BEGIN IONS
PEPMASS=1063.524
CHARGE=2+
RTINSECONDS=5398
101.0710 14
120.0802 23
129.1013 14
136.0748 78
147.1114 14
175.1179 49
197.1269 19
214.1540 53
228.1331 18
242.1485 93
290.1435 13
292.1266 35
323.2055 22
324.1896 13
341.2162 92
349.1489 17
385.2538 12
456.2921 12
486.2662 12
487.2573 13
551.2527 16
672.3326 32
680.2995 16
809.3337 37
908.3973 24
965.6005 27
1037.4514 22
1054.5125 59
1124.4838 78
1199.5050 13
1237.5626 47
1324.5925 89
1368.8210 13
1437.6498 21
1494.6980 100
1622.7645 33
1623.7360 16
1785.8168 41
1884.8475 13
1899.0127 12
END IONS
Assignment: QLVYQGLSLSEVEENFDR
Certainty: very strong, 99%
Mods: none | Monoisotopic mass: 2125.0328 Da | Matched intensity: 85% | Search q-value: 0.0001 | Protein: FAD-binding PCMH-type domain-containing protein (Mp_7g03660, A0AAF6BVU3) | Species: Marchantia polymorpha | Stretches of unproven order: Q1-L2, G6-L7, N15-F16
Peaks accounted for:
1494.6980  y13
242.1485  b2
341.2162  b3
1324.5925  y11
1124.4838  y9
136.0748  imm Y
1054.5125  precursor-H2O^2
214.1540  a2
175.1179  y1
1237.5626  y10
1785.8168  y15
809.3337  y6
292.1266  int(YQ)
1622.7645  y14
672.3326  b6-NH3
908.3973  y7
120.0802  imm F
323.2055  b3-H2O
1037.4514  y8
349.1489  int(YQG)
680.2995  y5
551.2527  y4
101.0710  a1
487.2573  b4-NH3
324.1896  b3-NH3
290.1435  y2
486.2662  b4-H2O

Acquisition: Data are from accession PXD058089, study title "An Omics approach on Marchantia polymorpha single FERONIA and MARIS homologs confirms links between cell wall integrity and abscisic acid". The sample analysed here came from Marchantia polymorpha. Sample conditions: run type: fraction series; material: thallus with rhizoids; pooled conditions: Tak-1, Tak-2, Mpfer-1, Mpmri-1; extract: strong cation exchange fractionation; fraction: SCX fraction 7. Digestion enzyme: trypsin. Tandem mass spectra were obtained on Q Exactive Plus by means of HCD fragmentation.